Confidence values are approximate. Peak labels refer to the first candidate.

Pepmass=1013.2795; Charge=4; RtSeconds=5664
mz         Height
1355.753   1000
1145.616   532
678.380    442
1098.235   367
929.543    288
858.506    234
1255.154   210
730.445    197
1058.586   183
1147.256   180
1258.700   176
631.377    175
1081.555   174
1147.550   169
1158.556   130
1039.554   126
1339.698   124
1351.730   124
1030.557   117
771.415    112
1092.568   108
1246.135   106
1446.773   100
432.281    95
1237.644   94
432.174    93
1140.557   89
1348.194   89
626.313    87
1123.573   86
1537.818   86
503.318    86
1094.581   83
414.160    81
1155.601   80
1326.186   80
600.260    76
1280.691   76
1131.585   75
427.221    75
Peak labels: y4+ at 432.281, y5+ at 503.318, y6+ at 631.377, y7+ at 730.445, y8+ at 858.506, y9+ at 929.543, y10+ at 1058.586, y11+ at 1145.616, y12+ at 1258.700, y13+ at 1355.753, y13++ at 678.380, y14++ at 771.415, y26++ at 1446.773, b12+ at 1158.556, b22++ at 1155.601, b24++ at 1255.154, b25++ at 1348.194, b5-H2O+ at 432.174, b7-H2O+ at 600.260, b12-H2O+ at 1140.557, b24-H2O++ at 1246.135, internal PLSE at 427.221, internal PLSEAQ at 626.313
Assignment: STSSSPAPTQTLPNSITQRLLEQAWPLSEAQVQASVVK
Conf.: probable
Close rivals: -
PTMs: none
Explained intensity: 68%
Backbone bonds with an ion: 13 of 37
From protein: Treacle protein (Tcof1, O08784)
Position in protein: 1124-1161
Protein's organism: Mus musculus
Neutral mass: 4049.089 Da
Stretches of unproven order: S1-L12, P13-E22, Q23-A24, S35-K38

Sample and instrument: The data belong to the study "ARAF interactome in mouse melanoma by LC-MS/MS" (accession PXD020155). The sample analysed here came from Mus musculus. The sample: strain: NRAS-mutated mouse melanoma cells; material: cultured melanoma cells; medium: HAM F-12 with 10% fetal bovine serum; extract: anti-ARAF immunoprecipitation, on-bead tryptic digest. The enzyme used for digestion was trypsin. Note that the data were acquired on Q Exactive HF-X with HCD fragmentation.